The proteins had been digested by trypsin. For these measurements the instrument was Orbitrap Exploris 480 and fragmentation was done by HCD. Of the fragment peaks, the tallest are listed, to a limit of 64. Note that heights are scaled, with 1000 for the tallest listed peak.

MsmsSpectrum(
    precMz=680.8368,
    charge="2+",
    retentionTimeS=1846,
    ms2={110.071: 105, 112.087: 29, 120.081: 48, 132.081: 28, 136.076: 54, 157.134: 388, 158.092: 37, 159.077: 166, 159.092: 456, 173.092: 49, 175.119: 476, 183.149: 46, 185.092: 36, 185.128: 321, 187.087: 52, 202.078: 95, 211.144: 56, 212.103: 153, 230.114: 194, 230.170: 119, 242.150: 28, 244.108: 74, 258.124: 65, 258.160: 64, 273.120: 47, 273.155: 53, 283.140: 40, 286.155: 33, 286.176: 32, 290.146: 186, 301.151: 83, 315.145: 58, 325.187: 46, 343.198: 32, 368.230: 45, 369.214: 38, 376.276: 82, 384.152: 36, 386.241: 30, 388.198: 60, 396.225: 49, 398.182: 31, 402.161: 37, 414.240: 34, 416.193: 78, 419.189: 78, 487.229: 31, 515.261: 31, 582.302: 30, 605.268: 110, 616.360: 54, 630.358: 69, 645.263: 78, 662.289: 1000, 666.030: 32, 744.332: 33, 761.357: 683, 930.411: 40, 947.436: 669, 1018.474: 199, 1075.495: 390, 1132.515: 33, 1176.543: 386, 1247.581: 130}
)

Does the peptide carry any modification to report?
No, none to report.

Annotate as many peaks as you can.
175.119 y1 +R | 290.146 y2 +D | 419.189 y3 +E | 605.268 y4 +W | 662.289 y5 +G | 761.357 y6 +V | 947.436 y7 +W | 1018.474 y8 +A | 1075.495 y9 +G | 1176.543 y10 +T | 1247.581 y11 +A | 185.128 b2 +LA | 286.176 b3 +T | 343.198 b4 +G | 158.092 y1-NH3 | 273.120 y2-NH3 | 402.161 y3-NH3 | 645.263 y5-NH3 | 744.332 y6-NH3 | 930.411 y7-NH3 | 325.187 b4-H2O | 396.225 b5-H2O | 582.302 b6-H2O | 157.134 a2 | 159.077 TG internal | 173.092 AT internal | 212.103 ATG-H2O internal | 230.114 ATG internal | 244.108 GW internal | 258.124 AW internal | 258.160 WV-CO internal | 286.155 WV internal | 301.151 ATGA internal | 315.145 GAW internal | 416.193 TGAW internal | 112.087 imm. R-NH3 | 159.092 imm. W

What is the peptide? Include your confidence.
LATGAWVGWEDR
Assignment confidence: almost certain

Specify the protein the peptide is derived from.
Peptidoglycan glycosyltransferase (AOB46_08595, A0A0N1KS79, Chryseobacterium indologenes), residues 673 to 684 (shared; other genes: 5).

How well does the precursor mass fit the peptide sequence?
A theoretical m/z of 680.8359 puts the error at +1.4 ppm.

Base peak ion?
The signal at m/z 662.289 corresponds to y5, namely the last 5 residues (GWEDR), charge 1+.